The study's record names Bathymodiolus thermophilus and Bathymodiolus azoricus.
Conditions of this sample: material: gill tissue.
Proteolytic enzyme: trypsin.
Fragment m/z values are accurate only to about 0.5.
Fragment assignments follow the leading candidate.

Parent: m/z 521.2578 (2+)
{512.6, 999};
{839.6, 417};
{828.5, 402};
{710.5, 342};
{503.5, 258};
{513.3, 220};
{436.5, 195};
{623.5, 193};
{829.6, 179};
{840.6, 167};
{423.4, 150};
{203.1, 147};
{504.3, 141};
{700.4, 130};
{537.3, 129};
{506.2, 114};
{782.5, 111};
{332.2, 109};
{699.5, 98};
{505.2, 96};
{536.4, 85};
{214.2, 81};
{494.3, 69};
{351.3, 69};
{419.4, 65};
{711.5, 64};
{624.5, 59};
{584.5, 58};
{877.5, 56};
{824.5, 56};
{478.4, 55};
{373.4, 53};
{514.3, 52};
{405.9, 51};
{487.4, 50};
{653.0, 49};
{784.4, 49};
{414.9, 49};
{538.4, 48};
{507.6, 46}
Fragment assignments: 512.6 = p-H2O++, 839.6 = y7, 710.5 = y6, 623.5 = y5, 840.6 = y7 isotope, 423.4 = y3, 203.1 = b2, 506.2 = b5, 782.5 = b7, 332.2 = b3, 536.4 = y4, 419.4 = b4, 711.5 = y6 isotope, 624.5 = y5 isotope, 877.5 = b8-H2O
Top hit: SDESSIYLK (very strong)
Modified residues: none
Elemental formula: C45H72N10O18
Share of listed intensity explained: 53%
Backbone bonds with an ion: 6 of 8
Precursor neutral mass: 1040.501 Da
Stretches of unproven order: S1-D2, L8-K9